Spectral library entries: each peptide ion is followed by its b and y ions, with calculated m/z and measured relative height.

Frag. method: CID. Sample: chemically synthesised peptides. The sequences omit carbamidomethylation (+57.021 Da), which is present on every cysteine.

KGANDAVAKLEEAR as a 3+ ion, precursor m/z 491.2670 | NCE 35
175.119|20 (y1); 243.619|20 (b5²⁺)
246.156|250 (y2); 309.166|40 (y5²⁺)
364.190|20 (b8²⁺); 373.214|70 (y6²⁺)
375.199|70 (y3); 408.732|120 (y7²⁺)
458.267|40 (y8²⁺); 484.780|30 (b10²⁺)
486.231|100 (b5); 493.785|20 (y9²⁺)
504.241|170 (y4); 549.301|20 (b11²⁺)
551.299|30 (y10²⁺); 557.268|60 (b6)
608.320|40 (y11²⁺); 613.822|90 (b12²⁺)
617.325|350 (y5); 643.839|90 (y12²⁺)
656.336|120 (b7); 672.349|999 (y13²⁺)
727.373|150 (b8); 745.420|70 (y6)
816.457|80 (y7); 855.468|40 (b9)
915.526|10 (y8)

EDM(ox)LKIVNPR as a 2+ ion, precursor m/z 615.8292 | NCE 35
272.172|151 (y2); 363.735|30 (y6²⁺)
373.691|333 (b6²⁺); 386.215|212 (y3)
392.112|151 (b3); 485.283|484 (y4)
493.794|575 (y8²⁺); 505.196|61 (b4)
551.308|394 (y9²⁺); 598.367|999 (y5)
726.462|394 (y6); 746.375|121 (b6)
839.546|121 (y7); 845.444|91 (b7)
959.487|61 (b8)

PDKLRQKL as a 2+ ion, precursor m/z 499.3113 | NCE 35
213.087|50 (b2); 260.197|20 (y2)
341.182|40 (b3); 369.716|20 (b6²⁺)
388.255|20 (y3); 393.271|609 (y6²⁺)
433.764|999 (b7²⁺); 450.785|90 (y7²⁺)
454.266|50 (b4); 544.357|90 (y4)
610.367|50 (b5); 657.441|130 (y5)
738.426|60 (b6); 785.536|90 (y6)
866.521|20 (b7); 900.562|30 (y7)

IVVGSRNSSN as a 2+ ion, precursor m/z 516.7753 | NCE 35
213.160|387 (b2); 307.125|50 (y3)
312.228|225 (b3); 361.165|37 (y7²⁺)
369.250|112 (b4); 407.233|62 (b8²⁺)
410.699|961 (y8²⁺); 421.168|50 (y4)
450.749|162 (b9²⁺); 456.282|50 (b5)
460.233|162 (y9²⁺); 577.269|37 (y5)
612.383|75 (b6); 664.301|62 (y6)
721.322|500 (y7); 726.426|25 (b7)
813.458|50 (b8); 820.391|999 (y8)
900.490|87 (b9); 919.459|37 (y9)

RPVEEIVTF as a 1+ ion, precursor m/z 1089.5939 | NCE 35
353.230|20 (b3); 366.202|10 (y3)
482.272|509 (b4); 611.315|959 (b5)
724.399|240 (b6); 823.467|420 (b7)
836.440|10 (y7); 924.515|999 (b8)
933.493|80 (y8)

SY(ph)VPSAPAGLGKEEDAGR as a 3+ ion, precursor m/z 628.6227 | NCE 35
303.178|180 (y3); 331.069|340 (b2)
430.137|290 (b3); 431.207|50 (y8²⁺)
516.259|10 (y10²⁺); 600.304|170 (y12²⁺)
635.823|20 (y13²⁺); 676.290|10 (y6)
679.339|70 (y14²⁺); 685.259|30 (b6)
727.865|999 (y15²⁺); 777.400|390 (y16²⁺)
791.345|20 (b15²⁺); 861.406|10 (y8)

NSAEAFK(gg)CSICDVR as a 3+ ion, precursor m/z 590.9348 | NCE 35
175.119|10 (y1); 202.082|90 (b2)
273.119|70 (b3); 274.187|260 (y2)
275.126|60 (y4²⁺); 331.668|30 (y5²⁺)
375.184|20 (y6²⁺); 389.214|60 (y3)
402.162|60 (b4); 431.706|20 (b7²⁺)
455.199|150 (y7²⁺); 473.199|70 (b5)
511.722|30 (b8²⁺); 549.245|320 (y4)
555.238|70 (b9²⁺); 576.268|220 (y8²⁺)
611.780|30 (b10²⁺); 620.267|60 (b6)
649.803|200 (y9²⁺); 662.329|60 (y5)
685.321|400 (y10²⁺); 691.795|30 (b11²⁺)
749.361|519 (y6); 785.361|999 (y12²⁺)
828.877|50 (y13²⁺); 862.405|40 (b7)
909.392|50 (y7)

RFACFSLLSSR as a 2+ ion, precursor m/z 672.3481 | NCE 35
349.183|91 (y3); 375.214|91 (b3)
462.267|182 (y4); 535.245|182 (b4)
541.776|818 (b9²⁺); 575.351|182 (y5)
594.298|182 (y10²⁺); 682.313|182 (b5)
769.345|272 (b6); 809.452|363 (y7)
882.429|726 (b7); 969.482|272 (y8)
995.513|999 (b8); 1040.519|454 (y9)
1082.545|363 (b9); 1169.577|545 (b10)
1187.588|999 (y10)

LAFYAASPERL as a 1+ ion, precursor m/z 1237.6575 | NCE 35
514.298|20 (y4); 566.297|10 (b5)
601.330|10 (y5); 637.334|10 (b6)
672.367|10 (y6); 743.405|20 (y7)
906.468|20 (y8); 1053.536|20 (y9)
1106.563|170 (b10); 1124.573|999 (y10)